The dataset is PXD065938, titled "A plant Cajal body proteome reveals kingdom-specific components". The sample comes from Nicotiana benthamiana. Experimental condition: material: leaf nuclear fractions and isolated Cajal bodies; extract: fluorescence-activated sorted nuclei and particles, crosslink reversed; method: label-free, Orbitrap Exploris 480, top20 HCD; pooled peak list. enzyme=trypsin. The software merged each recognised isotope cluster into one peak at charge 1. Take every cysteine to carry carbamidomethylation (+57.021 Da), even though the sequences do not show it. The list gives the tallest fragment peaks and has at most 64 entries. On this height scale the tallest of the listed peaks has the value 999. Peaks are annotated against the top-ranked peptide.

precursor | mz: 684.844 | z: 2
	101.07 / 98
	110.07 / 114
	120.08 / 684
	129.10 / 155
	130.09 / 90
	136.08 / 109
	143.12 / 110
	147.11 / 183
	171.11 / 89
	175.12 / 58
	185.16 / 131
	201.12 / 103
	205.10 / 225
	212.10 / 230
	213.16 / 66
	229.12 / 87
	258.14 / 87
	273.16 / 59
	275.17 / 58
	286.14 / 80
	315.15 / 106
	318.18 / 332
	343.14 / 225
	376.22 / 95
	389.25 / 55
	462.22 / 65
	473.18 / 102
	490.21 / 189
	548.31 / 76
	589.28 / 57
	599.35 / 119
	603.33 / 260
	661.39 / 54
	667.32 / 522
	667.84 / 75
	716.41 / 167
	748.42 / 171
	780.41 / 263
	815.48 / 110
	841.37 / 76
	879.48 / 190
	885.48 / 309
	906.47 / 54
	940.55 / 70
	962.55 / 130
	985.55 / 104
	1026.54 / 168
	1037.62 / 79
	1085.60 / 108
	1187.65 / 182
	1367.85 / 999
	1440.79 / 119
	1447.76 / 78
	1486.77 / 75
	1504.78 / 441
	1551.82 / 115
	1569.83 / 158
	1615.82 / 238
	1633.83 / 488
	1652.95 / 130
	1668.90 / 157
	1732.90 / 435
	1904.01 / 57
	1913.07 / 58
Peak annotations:
ion	m/z
y1 +R	175.12
y5	667.32
y6 +I	780.41
y7 +V	879.48
y8 +F	1026.54
b2 +(+26)-QG	212.10
b3 +M	343.14
b4 +F	490.21
b5 +V	589.28
y5-CH4SO	603.33
y6-CH4SO	716.41
y7-CH4SO	815.48
y8-CH4SO	962.55
b4-NH3	473.18
a3	315.15
a4	462.22
imm(Q)	101.07
imm(F)	120.08
ID: (+26)-QGMFVIPFM(ox)TR, 85%
Modified residues: an acetaldehyde adduct on the N-terminus and oxidation on M9
Calculated mass: 1367.6730 Da
Protein match: Photosystem II CP47 reaction center protein (psbB, Q3C1K3)
Location: 58-68
Observed mass: 1367.673 Da
Order not shown by the fragments: Q1-G2, P7-T10